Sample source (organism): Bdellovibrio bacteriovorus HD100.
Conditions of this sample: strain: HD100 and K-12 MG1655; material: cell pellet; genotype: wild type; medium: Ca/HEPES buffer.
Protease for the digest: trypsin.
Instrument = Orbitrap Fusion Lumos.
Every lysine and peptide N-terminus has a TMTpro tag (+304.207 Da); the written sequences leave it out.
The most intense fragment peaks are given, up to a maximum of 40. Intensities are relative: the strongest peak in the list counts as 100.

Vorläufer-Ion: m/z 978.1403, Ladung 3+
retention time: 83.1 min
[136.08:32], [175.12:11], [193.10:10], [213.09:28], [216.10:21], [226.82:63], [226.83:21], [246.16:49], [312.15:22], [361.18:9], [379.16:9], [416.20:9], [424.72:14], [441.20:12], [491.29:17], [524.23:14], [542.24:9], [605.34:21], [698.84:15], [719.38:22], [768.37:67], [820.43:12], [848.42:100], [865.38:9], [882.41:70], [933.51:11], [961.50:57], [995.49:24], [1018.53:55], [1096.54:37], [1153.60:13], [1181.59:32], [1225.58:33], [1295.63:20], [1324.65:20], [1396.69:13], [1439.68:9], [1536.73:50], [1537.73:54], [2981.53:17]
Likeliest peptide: WNNEIGYNTPDVETINPYFDAR - 0.99
Modified residues: only the fixed ones | Elemental formula: C126[13C]7H191N31[15N]2O42 | From protein: Uncharacterized protein (Bd3252, Q6MIB3) | Species: Bdellovibrio bacteriovorus | Observed mass: 2931.399 Da
Annotated peaks:
[136.08:32] (imm(Y)), [175.12:11] (y1), [193.10:10] (?), [213.09:28] (PD internal), [216.10:21] (NT internal), [226.82:63] (?), [226.83:21] (?), [246.16:49] (y2), [312.15:22] (PDV internal), [361.18:9] (y3), [379.16:9] (YNT internal), [416.20:9] (?), [424.72:14] (?), [441.20:12] (PDVE internal), [491.29:17] (b1), [524.23:14] (?), [542.24:9] (PDVET internal), [605.34:21] (b2), [698.84:15] (?), [719.38:22] (b3), [768.37:67] (y6), [820.43:12] (a4), [848.42:100] (b4), [865.38:9] (y7-NH3), [882.41:70] (y7), [933.51:11] (a5), [961.50:57] (b5), [995.49:24] (y8), [1018.53:55] (b6), [1096.54:37] (y9), [1153.60:13] (a7), [1181.59:32] (b7), [1225.58:33] (y10), [1295.63:20] (b8), [1324.65:20] (y11), [1396.69:13] (b9), [1439.68:9] (y12), [1536.73:50] (y13), [1537.73:54] (y13 13C), [2981.53:17] (?)